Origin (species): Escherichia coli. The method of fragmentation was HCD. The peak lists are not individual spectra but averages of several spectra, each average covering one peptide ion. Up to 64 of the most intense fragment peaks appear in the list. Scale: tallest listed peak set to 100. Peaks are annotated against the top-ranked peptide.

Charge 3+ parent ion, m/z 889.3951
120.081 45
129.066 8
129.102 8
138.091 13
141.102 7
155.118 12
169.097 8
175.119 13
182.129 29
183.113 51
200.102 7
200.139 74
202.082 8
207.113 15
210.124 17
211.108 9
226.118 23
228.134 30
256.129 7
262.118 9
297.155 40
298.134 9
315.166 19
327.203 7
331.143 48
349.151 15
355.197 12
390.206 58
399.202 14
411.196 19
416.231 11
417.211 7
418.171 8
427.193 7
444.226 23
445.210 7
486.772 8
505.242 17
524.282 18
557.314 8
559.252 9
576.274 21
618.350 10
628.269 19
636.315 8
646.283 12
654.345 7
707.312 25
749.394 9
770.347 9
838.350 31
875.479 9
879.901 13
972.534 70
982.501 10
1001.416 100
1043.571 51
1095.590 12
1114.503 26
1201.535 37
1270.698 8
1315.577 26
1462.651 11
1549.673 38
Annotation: y9 1001.416 | y4 390.206 | internal FNS-18 331.143 | imm F 120.081 | internal NSI-18 297.155 | y11 1201.535 | y8 838.350 | y10 1114.503 | y12 1315.577 | y7 707.312 | y6 576.274 | internal NSI 315.166 | y5 505.242 | internal FNS 349.151 | y1 175.119 | y13 1462.651 | y6-17 559.252
Candidates, best first:
  DGQEEKQVS(hexnac)FNSIYMMADSGAR: more likely than not
  DGQEEKQVSFN(hexnac)SIYMMADSGAR: less likely
Protein match: DNA-directed RNA polymerase subunit beta' (rpoC, P0A8T7)
Protein positions: 710-731